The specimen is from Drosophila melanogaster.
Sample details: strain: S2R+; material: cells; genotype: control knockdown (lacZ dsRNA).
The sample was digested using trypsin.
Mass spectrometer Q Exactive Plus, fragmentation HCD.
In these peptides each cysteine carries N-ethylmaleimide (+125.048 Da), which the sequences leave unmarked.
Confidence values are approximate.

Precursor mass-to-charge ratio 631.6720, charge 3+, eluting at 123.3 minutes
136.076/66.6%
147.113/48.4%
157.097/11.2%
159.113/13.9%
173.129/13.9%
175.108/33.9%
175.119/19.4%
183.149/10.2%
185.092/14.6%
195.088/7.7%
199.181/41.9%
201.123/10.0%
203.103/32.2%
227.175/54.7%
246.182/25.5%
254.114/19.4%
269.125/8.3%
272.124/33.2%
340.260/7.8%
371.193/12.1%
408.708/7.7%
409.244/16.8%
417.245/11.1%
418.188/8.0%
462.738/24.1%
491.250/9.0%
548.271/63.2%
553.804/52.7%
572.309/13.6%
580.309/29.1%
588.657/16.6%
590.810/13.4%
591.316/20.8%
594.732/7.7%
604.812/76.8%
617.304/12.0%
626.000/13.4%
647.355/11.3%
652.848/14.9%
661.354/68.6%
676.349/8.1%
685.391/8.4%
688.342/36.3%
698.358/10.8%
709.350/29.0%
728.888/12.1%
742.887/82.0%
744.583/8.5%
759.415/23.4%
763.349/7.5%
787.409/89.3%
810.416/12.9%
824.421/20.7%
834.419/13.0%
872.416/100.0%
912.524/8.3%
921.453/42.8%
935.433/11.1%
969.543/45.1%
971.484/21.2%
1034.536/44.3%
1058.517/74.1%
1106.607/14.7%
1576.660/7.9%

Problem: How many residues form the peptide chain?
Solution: A total of 16 residues.

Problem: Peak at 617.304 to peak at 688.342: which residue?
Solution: Between the peaks lies a gap of 71.038, matching alanine (A), for which the residue mass is 71.037.

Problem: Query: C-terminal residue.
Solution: Lysine (K).

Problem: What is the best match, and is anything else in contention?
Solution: ERPAYAVHGNILYYVK (confidence 0.99)

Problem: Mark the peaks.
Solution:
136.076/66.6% [Imm-Y]
147.113/48.4% [y1]
157.097/11.2% [?]
159.113/13.9% [?]
173.129/13.9% [?]
175.108/33.9% [?]
175.119/19.4% [?]
183.149/10.2% [?]
185.092/14.6% [?]
195.088/7.7% [internal-HG]
199.181/41.9% [internal-IL-CO]
201.123/10.0% [?]
203.103/32.2% [?]
227.175/54.7% [internal-IL]
246.182/25.5% [y2]
254.114/19.4% [?]
269.125/8.3% [b2-NH3]
272.124/33.2% [?]
340.260/7.8% [?]
371.193/12.1% [?]
408.708/7.7% [?]
409.244/16.8% [y3]
417.245/11.1% [?]
418.188/8.0% [?]
462.738/24.1% [b8++]
491.250/9.0% [b9++]
548.271/63.2% [b10++]
553.804/52.7% [y9++]
572.309/13.6% [y4]
580.309/29.1% [?]
588.657/16.6% [y15+++]
590.810/13.4% [?]
591.316/20.8% [?]
594.732/7.7% [?]
604.812/76.8% [b11++]
617.304/12.0% [b5]
626.000/13.4% [parent-NH3+++]
647.355/11.3% [?]
652.848/14.9% [b12-NH3++]
661.354/68.6% [b12++]
676.349/8.1% [?]
685.391/8.4% [y5]
688.342/36.3% [b6]
698.358/10.8% [?]
709.350/29.0% [?]
728.888/12.1% [?]
742.887/82.0% [b13++]
744.583/8.5% [?]
759.415/23.4% [a7]
763.349/7.5% [?]
787.409/89.3% [b7]
810.416/12.9% [?]
824.421/20.7% [b14++]
834.419/13.0% [?]
872.416/100.0% [?]
912.524/8.3% [y7]
921.453/42.8% [?]
935.433/11.1% [?]
969.543/45.1% [y8]
971.484/21.2% [?]
1034.536/44.3% [?]
1058.517/74.1% [?]
1106.607/14.7% [y9]
1576.660/7.9% [?]